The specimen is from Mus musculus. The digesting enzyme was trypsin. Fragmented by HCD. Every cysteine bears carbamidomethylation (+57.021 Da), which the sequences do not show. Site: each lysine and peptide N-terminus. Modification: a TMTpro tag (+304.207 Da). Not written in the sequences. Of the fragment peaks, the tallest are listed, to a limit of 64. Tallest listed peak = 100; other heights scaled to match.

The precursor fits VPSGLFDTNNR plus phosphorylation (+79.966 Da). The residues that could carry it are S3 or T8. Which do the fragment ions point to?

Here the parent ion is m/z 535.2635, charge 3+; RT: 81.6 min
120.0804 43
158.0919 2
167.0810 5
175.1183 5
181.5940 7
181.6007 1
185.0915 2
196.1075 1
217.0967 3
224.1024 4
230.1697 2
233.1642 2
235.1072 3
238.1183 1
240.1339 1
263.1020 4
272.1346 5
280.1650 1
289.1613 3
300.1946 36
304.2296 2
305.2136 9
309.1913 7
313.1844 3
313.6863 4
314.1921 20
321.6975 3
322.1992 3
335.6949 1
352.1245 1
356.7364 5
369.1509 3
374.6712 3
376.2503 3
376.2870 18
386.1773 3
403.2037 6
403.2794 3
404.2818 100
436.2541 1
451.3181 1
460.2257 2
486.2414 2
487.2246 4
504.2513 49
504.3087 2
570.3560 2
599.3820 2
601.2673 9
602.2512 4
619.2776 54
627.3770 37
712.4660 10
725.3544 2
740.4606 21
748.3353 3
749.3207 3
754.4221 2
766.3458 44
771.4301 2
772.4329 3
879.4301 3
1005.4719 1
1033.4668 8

S3 is the site: VPS[Phospho]GLFDTNNR. The ion evidence from y4 at 504.2513, y5 at 619.2776 and y6 at 766.3458 matches a modified S3 and not a modification on T8.

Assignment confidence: near certain, 99%
Assignments:
F immonium	120.08
y1-17	158.09
y1	175.12
int FD-28	235.11
int FD	263.10
y2-17	272.13
y2	289.16
intact tag	305.21
y6-18^2	374.67
a1	376.29
y3-17	386.18
y3	403.20
b1	404.28
y4-18	486.24
y4-17	487.22
y4	504.25
b3-98	570.36
y5-18	601.27
y5-17	602.25
y5	619.28
b4-98	627.38
b4	725.35
b5-98	740.46
y6-18	748.34
y6-17	749.32
y6	766.35
y7	879.43
y9-98	1005.47